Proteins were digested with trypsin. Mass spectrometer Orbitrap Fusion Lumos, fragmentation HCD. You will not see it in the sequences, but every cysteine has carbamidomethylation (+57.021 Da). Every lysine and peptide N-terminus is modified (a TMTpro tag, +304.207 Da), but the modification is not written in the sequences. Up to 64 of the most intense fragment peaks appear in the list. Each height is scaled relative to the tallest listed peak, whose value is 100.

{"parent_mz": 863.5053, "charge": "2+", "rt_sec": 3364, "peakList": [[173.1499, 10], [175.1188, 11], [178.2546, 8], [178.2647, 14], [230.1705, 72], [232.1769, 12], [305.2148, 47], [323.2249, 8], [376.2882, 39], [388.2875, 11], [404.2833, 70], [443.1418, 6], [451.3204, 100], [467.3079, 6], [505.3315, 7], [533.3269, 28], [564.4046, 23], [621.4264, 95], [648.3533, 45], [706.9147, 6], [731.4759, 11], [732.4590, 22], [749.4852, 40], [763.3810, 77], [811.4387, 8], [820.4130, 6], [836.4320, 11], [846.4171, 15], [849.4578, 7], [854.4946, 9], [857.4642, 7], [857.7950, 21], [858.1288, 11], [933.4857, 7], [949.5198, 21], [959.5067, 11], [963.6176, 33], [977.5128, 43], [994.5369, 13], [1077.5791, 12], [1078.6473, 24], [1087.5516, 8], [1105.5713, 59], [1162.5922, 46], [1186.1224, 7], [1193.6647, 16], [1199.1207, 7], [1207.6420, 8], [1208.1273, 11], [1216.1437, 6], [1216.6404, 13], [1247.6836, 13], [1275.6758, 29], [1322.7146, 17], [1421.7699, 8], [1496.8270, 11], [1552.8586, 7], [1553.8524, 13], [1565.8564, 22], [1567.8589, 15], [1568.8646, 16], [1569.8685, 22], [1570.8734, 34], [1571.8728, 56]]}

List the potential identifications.
VEDDTLQGLK
Probability correct: 90%

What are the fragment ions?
{"intact tag": 305.2148, "a1": 376.2882, "b1": 404.2833, "y1": 451.3204, "a2": 505.3315, "b2": 533.3269, "y2": 564.4046, "y3": 621.4264, "b3": 648.3533, "y4-H2O": 731.4759, "y4-NH3": 732.4590, "y4": 749.4852, "b4": 763.3810, "b5-H2O": 846.4171, "precursor-H2O^2": 854.4946, "a6": 949.5198, "b6-H2O": 959.5067, "y6": 963.6176, "b6": 977.5128, "a7": 1077.5791, "y7": 1078.6473, "b7-H2O": 1087.5516, "b7": 1105.5713, "b8": 1162.5922, "y8": 1193.6647, "a9": 1247.6836, "b9": 1275.6758, "y9": 1322.7146}